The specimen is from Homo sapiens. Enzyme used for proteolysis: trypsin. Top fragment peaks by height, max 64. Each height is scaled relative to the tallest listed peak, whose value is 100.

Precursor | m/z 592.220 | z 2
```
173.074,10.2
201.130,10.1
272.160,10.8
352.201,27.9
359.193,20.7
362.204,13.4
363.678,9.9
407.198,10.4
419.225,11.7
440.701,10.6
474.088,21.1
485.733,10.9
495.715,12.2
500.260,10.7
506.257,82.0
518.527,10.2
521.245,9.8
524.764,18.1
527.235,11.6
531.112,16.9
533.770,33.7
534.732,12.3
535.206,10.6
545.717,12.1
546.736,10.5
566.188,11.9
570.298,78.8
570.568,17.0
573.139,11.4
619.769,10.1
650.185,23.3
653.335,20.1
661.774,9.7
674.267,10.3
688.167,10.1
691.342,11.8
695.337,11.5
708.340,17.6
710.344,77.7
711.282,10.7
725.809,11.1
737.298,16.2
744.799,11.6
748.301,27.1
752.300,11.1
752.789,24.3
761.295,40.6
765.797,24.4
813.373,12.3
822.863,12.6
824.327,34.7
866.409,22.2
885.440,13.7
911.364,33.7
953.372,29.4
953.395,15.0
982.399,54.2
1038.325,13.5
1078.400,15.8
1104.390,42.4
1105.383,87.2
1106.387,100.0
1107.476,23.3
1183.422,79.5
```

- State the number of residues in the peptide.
  Peptide length = 10 residues.

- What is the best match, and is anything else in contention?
  1. DDY(+79.97)GFSGSQK (confidence 0.99)

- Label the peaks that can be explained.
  {"506.257": "y5+", "1183.422": "parent+", "710.344": "y7+", "953.372": "y8+", "474.088": "b3+", "653.335": "y6+", "531.112": "b4+", "362.204": "y3+", "419.225": "y4+"}

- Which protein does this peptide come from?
  Serine/threonine-protein kinase WNK1 (WNK1, Q9H4A3), residues 1213 to 1222.